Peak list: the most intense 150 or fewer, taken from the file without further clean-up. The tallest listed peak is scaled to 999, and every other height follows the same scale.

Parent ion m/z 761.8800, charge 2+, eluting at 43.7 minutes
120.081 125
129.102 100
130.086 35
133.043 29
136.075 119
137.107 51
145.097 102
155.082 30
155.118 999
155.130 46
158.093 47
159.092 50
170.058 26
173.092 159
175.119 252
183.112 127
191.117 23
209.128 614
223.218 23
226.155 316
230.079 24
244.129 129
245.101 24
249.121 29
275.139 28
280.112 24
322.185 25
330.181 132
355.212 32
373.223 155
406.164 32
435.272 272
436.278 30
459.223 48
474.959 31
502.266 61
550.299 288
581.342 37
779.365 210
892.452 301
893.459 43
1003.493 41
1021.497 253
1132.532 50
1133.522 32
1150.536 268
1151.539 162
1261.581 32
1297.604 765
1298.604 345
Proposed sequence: [Delta:H(2)C(2)]-AKFEELNDDLFR, fairly confident
Theoretical neutral mass: 1521.7464 Da
Precursor error: -0.6 ppm
Cleavages seen: 9 of 11
Observed mass: 1521.745 Da
Residues whose order the peaks leave open: A1-K2, N7-D8
Ion assignments: 1297.604 is y10 | 209.128 is b2-NH3 | 1298.604 is y10 isotope | 226.155 is b2 | 892.452 is y7 | 550.299 is y4 | 435.272 is y3 | 1150.536 is y9 | 1021.497 is y8 | 175.119 is y1 | 779.365 is y6 | 1151.539 is y9 isotope | 373.223 is b3 | 120.081 is imm F | 502.266 is b4 | 1132.532 is y9-H2O | 158.093 is y1-NH3 | 893.459 is y7 isotope | 406.164 is internal FEE | 355.212 is b3-H2O | 436.278 is y3 isotope | 322.185 is y2 | 230.079 is internal ND

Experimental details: The biological material was derived from Plasmodium falciparum 3D7. Trophozoite-infected RBCs lysed in 1% Triton X-100; GFP-Trap pull-down; on-bead elution with formic acid/trifluoroethanol, TCEP reduction, trypsin digestion; ESI LC-MS/MS on Q Exactive HF. Conditions of this sample: material: infected red blood cells, mid-trophozoite stage; genotype: PTP7-GFP endogenous tag; treatment: GFP-Trap pull-down of PTP7-GFP; time: mid-trophozoite stage; medium: RPMI 1640 with human serum and AlbuMAX II, human red blood cells; extract: co-immunoprecipitation eluate (GFP-Trap). Protease for the digest: trypsin. For these measurements the instrument was Q Exactive HF.